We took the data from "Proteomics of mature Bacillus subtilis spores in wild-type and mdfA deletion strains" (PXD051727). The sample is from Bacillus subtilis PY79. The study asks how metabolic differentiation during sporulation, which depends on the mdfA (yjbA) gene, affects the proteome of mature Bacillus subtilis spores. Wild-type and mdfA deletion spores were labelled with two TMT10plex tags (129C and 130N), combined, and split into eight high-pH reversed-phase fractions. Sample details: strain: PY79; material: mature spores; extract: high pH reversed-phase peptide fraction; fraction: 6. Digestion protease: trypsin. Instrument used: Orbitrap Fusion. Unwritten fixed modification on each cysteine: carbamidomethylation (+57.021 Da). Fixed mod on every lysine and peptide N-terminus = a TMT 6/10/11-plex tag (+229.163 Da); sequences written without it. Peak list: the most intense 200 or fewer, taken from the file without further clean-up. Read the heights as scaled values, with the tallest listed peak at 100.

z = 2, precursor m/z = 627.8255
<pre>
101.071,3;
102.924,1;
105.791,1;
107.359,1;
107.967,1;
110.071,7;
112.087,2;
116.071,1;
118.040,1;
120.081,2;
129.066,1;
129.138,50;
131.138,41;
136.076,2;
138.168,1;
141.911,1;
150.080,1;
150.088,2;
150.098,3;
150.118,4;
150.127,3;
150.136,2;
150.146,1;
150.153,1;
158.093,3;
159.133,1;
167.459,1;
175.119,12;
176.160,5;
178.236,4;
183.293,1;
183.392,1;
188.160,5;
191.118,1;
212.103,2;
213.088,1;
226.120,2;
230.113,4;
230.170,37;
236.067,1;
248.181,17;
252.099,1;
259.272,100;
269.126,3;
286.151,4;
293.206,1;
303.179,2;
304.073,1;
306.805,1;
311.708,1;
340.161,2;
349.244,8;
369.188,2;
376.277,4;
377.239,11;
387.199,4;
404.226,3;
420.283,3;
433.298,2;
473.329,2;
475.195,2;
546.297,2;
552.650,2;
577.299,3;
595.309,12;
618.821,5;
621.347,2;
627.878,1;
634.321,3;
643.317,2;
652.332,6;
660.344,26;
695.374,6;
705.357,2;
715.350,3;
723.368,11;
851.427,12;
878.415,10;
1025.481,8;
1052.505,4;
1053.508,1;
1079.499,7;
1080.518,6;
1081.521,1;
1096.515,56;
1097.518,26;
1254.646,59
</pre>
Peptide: FW[Dioxidation]GAQTQR (confidence 90%)
Precursor mass error: +0.7 ppm; Bond coverage: 7 of 7; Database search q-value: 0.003; From protein: Fumarate hydratase class II (fumC, P07343); Protein positions: 20-27; Organism: Bacillus subtilis
Peak identities:
175.119 y1+
303.179 y2+
404.226 y3+
660.344 y6+
878.415 y7+
377.239 b1+
595.309 b2+
652.332 b3+
723.368 b4+
851.427 b5+
158.093 y1-NH3+
286.151 y2-NH3+
387.199 y3-NH3+
643.317 y6-NH3+
577.299 b2-H2O+
634.321 b3-H2O+
705.357 b4-H2O+
349.244 a1+
695.374 a4+
618.821 precursor-H2O++
1254.646 precursor+
475.195 int(W[Dioxidation]GAQ)
101.071 imm. Q
112.087 imm. R-NH3
120.081 imm. F
230.170 intact tag
129.138 reporter ion
131.138 reporter ion